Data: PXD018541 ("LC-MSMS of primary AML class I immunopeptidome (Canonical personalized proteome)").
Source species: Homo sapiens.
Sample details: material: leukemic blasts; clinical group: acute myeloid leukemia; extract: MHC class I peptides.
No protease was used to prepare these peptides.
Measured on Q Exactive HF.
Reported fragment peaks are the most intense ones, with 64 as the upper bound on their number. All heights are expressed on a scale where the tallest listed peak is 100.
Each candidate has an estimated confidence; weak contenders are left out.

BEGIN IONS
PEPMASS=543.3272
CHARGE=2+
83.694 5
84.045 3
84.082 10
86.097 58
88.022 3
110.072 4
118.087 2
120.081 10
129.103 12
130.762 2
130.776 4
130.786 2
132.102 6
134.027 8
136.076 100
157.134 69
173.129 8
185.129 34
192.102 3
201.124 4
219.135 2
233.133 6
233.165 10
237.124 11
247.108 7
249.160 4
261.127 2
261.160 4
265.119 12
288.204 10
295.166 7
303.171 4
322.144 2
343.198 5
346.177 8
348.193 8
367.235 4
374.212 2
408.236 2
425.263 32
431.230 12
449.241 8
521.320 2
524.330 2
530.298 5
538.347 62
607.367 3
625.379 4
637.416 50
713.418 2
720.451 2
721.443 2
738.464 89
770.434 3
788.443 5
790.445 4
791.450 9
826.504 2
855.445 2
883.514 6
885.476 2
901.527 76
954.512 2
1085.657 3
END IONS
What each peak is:
y1 +L: 132.102
y2 +R: 288.204
y3 +H: 425.263
y4 +L: 538.347
y5 +V: 637.416
y6 +T: 738.464
y7 +Y: 901.527
b2 +AL: 185.129
b3 +Y: 348.193
b4 +T: 449.241
y3-NH3: 408.236
y4-NH3: 521.320
y6-H2O: 720.451
y6-NH3: 721.443
y7-H2O: 883.514
b4-H2O: 431.230
b5-H2O: 530.298
a2: 157.134
int(TV-CO): 173.129
int(TV): 201.124
int(YT-CO): 237.124
int(YT-H2O): 247.108
int(YT): 265.119
immonium L/I: 86.097
immonium H: 110.072
immonium Y: 136.076
Sequence: ALYTVLHRL
Reliability: secure
Mods: none
Formula: C51H84N14O12
Mass error: +0.5 ppm
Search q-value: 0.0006
From protein: Protein unc-13 homolog D (UNC13D, Q70J99)